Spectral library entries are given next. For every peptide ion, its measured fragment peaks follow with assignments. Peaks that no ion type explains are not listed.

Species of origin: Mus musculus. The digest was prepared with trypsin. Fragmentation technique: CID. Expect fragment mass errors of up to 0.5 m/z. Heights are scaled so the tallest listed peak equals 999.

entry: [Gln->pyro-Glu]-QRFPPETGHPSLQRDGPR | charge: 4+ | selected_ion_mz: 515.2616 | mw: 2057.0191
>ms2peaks
329.2 | 999 y3
577.5 | 850 b15^3
665.9 | 664 b12^2
441.2 | 369 y12^3
738.4 | 318 b6
896.4 | 217 b8
388.5 | 145 y10^3
415.2 | 139 b3
444.1 | 131 y4
268.1 | 123 b2
610.5 | 122 y11^2
582.1 | 122 y10^2
661.1 | 119 y12^2
548.9 | 107 y15^3
508.4 | 105 b9-H2O^2
897.4 | 95 b8+i
600.4 | 83 y5
494.1 | 73 b4-H2O
739.4 | 69 b6+i
839.5 | 64 b7
175.1 | 60 y1
426.1 | 59 y4-H2O
256.6 | 39 b4^2
774.1 | 38 y14^2
398.2 | 35 b3-NH3
Assignment confidence: 0.99

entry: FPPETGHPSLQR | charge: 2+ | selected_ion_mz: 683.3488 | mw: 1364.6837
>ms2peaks
1121.6 | 999 y10
610.0 | 836 y11^2
561.4 | 721 y10^2
674.2 | 699 p-H2O^2
600.4 | 545 y5
1122.6 | 380 y10+i
766.4 | 303 b7
794.4 | 164 y7
895.5 | 164 y8
1103.5 | 124 y10-H2O
217.1 | 109 a2
737.5 | 101 y6
601.3 | 98 y5+i
245.1 | 92 b2
1024.5 | 81 y9
767.4 | 81 b7+i
324.2 | 68 b3-H2O
629.3 | 62 b6
1191.7 | 47 b11
795.4 | 46 y7+i
471.2 | 45 b4
572.4 | 44 b5
748.4 | 43 b7-H2O
1025.5 | 43 y9+i
896.5 | 40 y8+i
Assignment confidence: 0.99

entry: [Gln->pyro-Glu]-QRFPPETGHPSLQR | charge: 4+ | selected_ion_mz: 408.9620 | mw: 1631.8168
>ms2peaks
300.8 | 999 y5^2
516.9 | 570 b9^2
448.5 | 298 y8^2
415.2 | 200 b3
561.5 | 160 y10^2
416.3 | 148 y3
600.3 | 106 y5
417.4 | 37 y3+i
601.3 | 37 y5+i
Assignment confidence: 0.99